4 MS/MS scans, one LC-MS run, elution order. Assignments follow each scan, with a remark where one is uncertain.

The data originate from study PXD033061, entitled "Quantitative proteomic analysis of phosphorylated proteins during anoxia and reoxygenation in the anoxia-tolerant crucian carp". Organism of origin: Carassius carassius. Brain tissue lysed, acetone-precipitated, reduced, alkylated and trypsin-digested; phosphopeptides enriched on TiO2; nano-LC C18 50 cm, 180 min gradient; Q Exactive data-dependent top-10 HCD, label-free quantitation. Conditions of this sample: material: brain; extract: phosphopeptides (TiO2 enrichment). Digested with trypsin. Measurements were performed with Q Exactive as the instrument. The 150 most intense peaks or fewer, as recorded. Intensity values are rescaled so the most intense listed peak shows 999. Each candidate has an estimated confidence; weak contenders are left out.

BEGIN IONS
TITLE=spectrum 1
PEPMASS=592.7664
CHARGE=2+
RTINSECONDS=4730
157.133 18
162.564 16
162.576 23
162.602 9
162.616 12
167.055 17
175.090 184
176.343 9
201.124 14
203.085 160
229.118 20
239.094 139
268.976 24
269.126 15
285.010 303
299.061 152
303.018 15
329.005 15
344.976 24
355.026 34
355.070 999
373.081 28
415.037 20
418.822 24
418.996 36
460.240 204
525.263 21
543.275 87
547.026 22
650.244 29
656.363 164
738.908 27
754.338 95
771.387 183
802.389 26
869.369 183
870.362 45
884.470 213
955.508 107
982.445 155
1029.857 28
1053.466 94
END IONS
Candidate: MALDLT(+79.97)PTDK
Probability: 98%
Formula: C47H82N11O20PS
Precursor error: -1.1 ppm
Backbone bonds with an ion: 4 of 9
Matched peaks: 175.090: a2+; 201.124: internal LD-CO; 203.085: b2+; 229.118: internal LD; 460.240: y4+; 543.275: y5-H3PO4+; 656.363: y6-H3PO4+; 754.338: y6+; 771.387: y7-H3PO4+; 869.369: y7+; 884.470: y8-H3PO4+; 955.508: y9-H3PO4+; 982.445: y8+

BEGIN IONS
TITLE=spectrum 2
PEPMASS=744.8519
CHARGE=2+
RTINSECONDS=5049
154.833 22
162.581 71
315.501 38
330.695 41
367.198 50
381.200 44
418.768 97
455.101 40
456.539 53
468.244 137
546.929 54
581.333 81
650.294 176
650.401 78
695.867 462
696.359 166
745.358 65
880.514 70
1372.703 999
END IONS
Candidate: (-17.03)-QSS(+79.97)KDSVILTGYK
Probability: 45%
Not ruled out: (-17.03)-QS(+79.97)SKDSVILTGYK, probability 40%
Same sequence; the site is what is uncertain.
Matched peaks, taking the likeliest candidate: 367.198: y3+; 468.244: y4+; 581.333: y5+; 695.867: parent-H3PO4++; 880.514: y8+

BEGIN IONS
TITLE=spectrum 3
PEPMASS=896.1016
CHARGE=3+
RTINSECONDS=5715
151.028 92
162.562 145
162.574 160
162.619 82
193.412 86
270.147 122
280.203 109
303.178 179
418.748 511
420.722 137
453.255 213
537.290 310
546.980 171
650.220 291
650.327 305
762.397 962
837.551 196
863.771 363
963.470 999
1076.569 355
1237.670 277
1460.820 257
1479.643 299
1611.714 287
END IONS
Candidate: RNS(+79.97)IGSLDSTIEGSIINSPQPHQR
Probability: 55%
Not ruled out: RNSIGS(+79.97)LDSTIEGSIINSPQPHQR, probability 15%; RNSIGSLDS(+79.97)TIEGSIINSPQPHQR, probability 10%
Same sequence; the site is what is uncertain.
Matched peaks, taking the likeliest candidate: 303.178: y2+; 453.255: b4-H3PO4+; 537.290: y4+; 762.397: y6+; 963.470: y8+; 1076.569: y9+; 1479.643: b14-H2O+

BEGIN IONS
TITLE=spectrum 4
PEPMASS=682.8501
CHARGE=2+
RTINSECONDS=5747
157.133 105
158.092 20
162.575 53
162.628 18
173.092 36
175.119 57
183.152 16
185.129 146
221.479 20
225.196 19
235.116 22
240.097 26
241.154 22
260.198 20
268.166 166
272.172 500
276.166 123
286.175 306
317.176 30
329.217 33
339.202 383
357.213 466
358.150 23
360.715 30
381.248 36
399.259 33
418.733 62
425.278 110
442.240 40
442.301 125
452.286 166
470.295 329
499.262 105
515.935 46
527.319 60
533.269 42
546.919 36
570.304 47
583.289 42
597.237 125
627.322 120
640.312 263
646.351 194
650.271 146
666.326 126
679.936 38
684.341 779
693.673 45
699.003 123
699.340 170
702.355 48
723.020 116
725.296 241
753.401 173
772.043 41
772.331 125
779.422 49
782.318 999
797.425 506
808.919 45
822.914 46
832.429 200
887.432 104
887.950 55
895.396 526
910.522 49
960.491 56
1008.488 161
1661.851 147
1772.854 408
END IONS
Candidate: AITALLGGAGTS(+79.97)PR
Probability: 95%
Formula: C55H98N17O21P
Precursor error: -0.3 ppm
Backbone bonds with an ion: 9 of 13
Matched peaks: 157.133: a2+; 158.092: y1-NH3+; 173.092: internal TA; 175.119: y1+; 185.129: b2+; 268.166: b3-H2O+; 272.172: y2+; 286.175: b3+; 329.217: a4+; 339.202: b4-H2O+; 357.213: b4+; 399.259: internal ITAL; 442.240: y4-H3PO4+; 442.301: a5+; 452.286: b5-H2O+; 470.295: b5+; 499.262: y5-H3PO4+; 570.304: y6-H3PO4+; 597.237: y5+; 627.322: y7-H3PO4+; 650.271: y6-H2O+; 725.296: y7+; 782.318: y8+; 797.425: y9-H3PO4+; 895.396: y9+; 1008.488: y10+